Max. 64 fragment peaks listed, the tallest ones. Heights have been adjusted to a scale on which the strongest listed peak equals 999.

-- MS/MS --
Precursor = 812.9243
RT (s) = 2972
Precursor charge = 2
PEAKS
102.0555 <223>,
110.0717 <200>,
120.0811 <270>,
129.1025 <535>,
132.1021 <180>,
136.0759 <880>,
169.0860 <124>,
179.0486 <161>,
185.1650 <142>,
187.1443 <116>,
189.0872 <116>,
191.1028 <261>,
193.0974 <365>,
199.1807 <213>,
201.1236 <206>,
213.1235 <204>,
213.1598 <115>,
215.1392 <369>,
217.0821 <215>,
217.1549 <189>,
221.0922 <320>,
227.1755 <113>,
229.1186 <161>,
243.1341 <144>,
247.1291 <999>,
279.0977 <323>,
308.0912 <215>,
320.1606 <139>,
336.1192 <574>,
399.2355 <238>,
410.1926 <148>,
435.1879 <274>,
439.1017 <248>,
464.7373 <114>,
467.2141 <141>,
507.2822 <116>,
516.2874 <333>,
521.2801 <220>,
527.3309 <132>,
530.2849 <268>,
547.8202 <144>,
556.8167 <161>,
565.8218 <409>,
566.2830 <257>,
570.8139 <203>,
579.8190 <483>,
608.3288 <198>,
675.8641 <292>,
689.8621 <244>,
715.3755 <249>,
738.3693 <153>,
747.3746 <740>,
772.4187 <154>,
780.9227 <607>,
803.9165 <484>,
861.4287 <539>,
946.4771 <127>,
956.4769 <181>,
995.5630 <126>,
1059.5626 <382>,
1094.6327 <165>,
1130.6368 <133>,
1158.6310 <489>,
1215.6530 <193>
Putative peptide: ELRKGM(ox)NTLVGYDL, probability 0.99
Modifications: oxidation on M6; Formula: C70H117N19O23S; Calculated mass: 1623.8290 Da; Explained intensity: 66%; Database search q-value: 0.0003; Protein: Cytochrome c oxidase subunit 5A, mitochondrial (Cox5a, P12787); Precursor neutral mass: 1623.834 Da
Peak annotations:
  102.06 a1
  132.10 y1
  136.08 imm. Y
  185.17 internal LV-CO
  193.10 internal GY-CO
  213.16 internal LV
  215.14 a2
  221.09 internal GY
  229.12 y2-H2O
  243.13 b2
  247.13 y2
  279.10 internal YD
  320.16 internal VGY
  336.12 internal GYD
  399.24 b3
  410.19 y3
  435.19 internal VGYD
  464.74 b8-H2O++
  467.21 y4
  521.28 b9-H2O++
  527.33 b4
  530.28 b9++
  566.28 y5
  570.81 b10-H2O++
  579.82 b10++
  608.33 b11++
  689.86 b12++
  738.37 b13-H2O++
  747.37 b13++
  780.92 parent-CH4SO++
  803.92 parent-H2O++
  946.48 b8
  995.56 b9-CH4SO
  1059.56 b9
  1094.63 b10-CH4SO
  1130.64 a10
  1158.63 b10
  1215.65 b11

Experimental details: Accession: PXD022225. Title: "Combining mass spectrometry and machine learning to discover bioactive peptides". The sample analysed here came from Mus musculus. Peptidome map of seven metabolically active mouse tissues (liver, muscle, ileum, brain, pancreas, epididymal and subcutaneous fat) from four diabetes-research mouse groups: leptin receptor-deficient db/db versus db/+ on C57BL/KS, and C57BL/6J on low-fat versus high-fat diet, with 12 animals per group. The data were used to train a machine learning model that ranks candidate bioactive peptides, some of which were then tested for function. The sample: material: brain; strain: C57BL/KS; genotype: Lepr db/+; health: lean control; time: age 15 weeks. No enzymatic digestion preceded the measurement of these peptides. Fragment ions were generated by HCD.